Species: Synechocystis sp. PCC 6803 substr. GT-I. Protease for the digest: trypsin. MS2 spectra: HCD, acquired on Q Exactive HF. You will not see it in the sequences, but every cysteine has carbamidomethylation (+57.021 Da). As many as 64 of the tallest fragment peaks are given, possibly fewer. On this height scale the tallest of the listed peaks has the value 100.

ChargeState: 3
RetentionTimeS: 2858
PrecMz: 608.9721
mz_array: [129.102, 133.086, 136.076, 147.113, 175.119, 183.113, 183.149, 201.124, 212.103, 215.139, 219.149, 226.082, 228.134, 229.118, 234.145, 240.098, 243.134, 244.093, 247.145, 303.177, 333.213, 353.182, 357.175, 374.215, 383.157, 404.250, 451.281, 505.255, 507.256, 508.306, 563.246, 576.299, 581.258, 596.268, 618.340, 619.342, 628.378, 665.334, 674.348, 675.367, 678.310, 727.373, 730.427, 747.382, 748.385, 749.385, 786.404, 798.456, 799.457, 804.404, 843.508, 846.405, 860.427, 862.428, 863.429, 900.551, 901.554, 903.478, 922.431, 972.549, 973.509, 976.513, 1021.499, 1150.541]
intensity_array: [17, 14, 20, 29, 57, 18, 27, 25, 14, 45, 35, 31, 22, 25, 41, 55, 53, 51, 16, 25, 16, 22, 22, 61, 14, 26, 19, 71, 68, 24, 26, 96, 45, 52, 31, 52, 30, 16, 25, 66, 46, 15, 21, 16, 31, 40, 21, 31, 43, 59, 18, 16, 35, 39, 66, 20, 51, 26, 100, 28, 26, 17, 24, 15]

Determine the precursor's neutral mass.
Take the m/z, subtract 1.00728, multiply what remains by 3, and you get 1823.894 Da.

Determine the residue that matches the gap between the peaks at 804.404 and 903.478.
Here the gap is 99.074, a match for valine (V) with its residue mass of 99.068.

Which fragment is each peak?
y1 147.113, y2 234.145, y3 333.213, y4 404.250, y6 576.299, y7 675.367, y8 804.404, y9 903.478, b6 581.258, b7 678.310, b9 922.431, b10 1021.499, b11 1150.541, y1-H2O 129.102, y8-H2O 786.404, b6-H2O 563.246, GDA internal 244.093

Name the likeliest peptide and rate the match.
APAPDEPPFVEVGDAVSK
Certainty: 99%

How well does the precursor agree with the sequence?
A theoretical m/z of 608.9720 puts the error at +0.2 ppm.